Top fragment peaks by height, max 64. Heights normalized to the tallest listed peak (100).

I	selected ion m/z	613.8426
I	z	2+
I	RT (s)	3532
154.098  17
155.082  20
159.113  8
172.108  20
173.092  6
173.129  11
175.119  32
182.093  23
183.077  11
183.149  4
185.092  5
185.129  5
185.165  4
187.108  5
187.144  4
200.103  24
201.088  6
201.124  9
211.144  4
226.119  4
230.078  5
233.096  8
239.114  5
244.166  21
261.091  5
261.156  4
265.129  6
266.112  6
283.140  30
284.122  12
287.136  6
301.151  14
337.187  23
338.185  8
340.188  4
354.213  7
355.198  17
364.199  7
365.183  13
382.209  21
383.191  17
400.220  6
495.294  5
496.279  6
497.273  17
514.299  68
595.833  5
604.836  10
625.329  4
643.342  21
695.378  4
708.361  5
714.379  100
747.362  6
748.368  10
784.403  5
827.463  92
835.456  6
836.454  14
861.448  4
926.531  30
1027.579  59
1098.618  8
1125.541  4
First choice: QATVIAEPLER (99%)
Modified residues: none | Calculated monoisotopic mass: 1225.6667 Da | Error: +3.3 ppm | Explained intensity: 74% | Bonds covered: 8 of 10 | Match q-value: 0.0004 | Observed mass: 1225.671 Da | Stretches of unproven order: P8-E10
Ion assignments: {"y6": 714.379, "y7": 827.463, "y4": 514.299, "y9": 1027.579, "y1": 175.119, "y8": 926.531, "b3-18": 283.140, "b2": 200.103, "b2-18": 182.093, "y5": 643.342, "b4-18": 382.209, "a2": 172.108, "internal-AT-18": 155.082, "b4-17": 383.191, "y4-17": 497.273, "b3": 301.151, "b3-17": 284.122, "internal-TV-28": 173.129, "b2-17": 183.077, "p-18^2+": 604.836, "internal-TV": 201.124, "y10": 1098.618, "b5-17": 496.279, "y2-17": 287.136, "b4": 400.220, "internal-AE": 201.088, "internal-AT": 173.092, "b5-18": 495.294, "internal-IA": 185.129, "b7-18": 695.378, "y5-18": 625.329, "internal-PL-28": 183.149, "internal-PL": 211.144, "internal-EPL": 340.188}

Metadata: Cleavage enzyme: trypsin. Instrument of acquisition: Q Exactive.